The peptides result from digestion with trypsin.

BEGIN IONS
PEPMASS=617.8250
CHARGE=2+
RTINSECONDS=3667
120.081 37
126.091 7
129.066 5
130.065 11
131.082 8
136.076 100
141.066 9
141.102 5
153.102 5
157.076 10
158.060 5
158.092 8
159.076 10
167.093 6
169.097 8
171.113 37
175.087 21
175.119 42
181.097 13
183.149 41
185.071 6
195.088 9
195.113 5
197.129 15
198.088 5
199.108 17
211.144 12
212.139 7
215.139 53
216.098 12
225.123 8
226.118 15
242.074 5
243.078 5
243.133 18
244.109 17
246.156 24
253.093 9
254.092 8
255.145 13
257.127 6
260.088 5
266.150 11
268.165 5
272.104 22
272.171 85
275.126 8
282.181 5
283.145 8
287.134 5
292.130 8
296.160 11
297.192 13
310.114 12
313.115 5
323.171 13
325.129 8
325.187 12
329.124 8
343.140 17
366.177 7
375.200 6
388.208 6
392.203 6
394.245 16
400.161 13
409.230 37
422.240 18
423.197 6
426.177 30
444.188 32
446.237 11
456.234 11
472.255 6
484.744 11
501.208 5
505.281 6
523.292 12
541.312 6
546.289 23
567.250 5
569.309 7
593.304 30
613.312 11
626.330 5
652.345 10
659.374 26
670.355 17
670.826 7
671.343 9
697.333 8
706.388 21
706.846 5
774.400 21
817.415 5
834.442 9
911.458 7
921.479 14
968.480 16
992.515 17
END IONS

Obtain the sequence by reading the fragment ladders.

The precursor, m/z 617.8250 with charge state 2+, has neutral mass 1233.635 Da.

We read the y series from the C-terminus, starting from water plus a proton (19.018):
y1 175.119: +156.101 = R
y2 246.156: +71.037 = A
y3 375.200: +129.044 = E
y4 446.237: +71.037 = A
y5 593.304: +147.067 = F
y6 706.388: +113.084 = L/I
y7 834.442: +128.054 = Q
y8 921.479: +87.037 = S
y9 992.515: +71.036 = A
Taking the last y ion from MH+ leaves 242.13 = a gap consistent with E + L/I, or K + N

Combined: {242.13}ASQLFAEAR. These steps give only the mass of each gap. Read L as L or I.

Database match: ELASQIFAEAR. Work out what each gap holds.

The gap of 242.13 is EL, calculated 242.127.
Total: 1233.635 Da calculated, 1233.635 Da from the precursor.

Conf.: 99%
Marked peaks: y1+ (175.12) | y2+ (246.16) | y3+ (375.20) | y4+ (446.24) | y5+ (593.30) | y6+ (706.39) | y7+ (834.44) | y8+ (921.48) | y9+ (992.52) | b2+ (243.13) | y1-NH3+ (158.09) | y7-NH3+ (817.42) | b2-H2O+ (225.12) | b3-H2O+ (296.16) | a2+ (215.14) | internal ASQ (287.13) | Imm-F (120.08)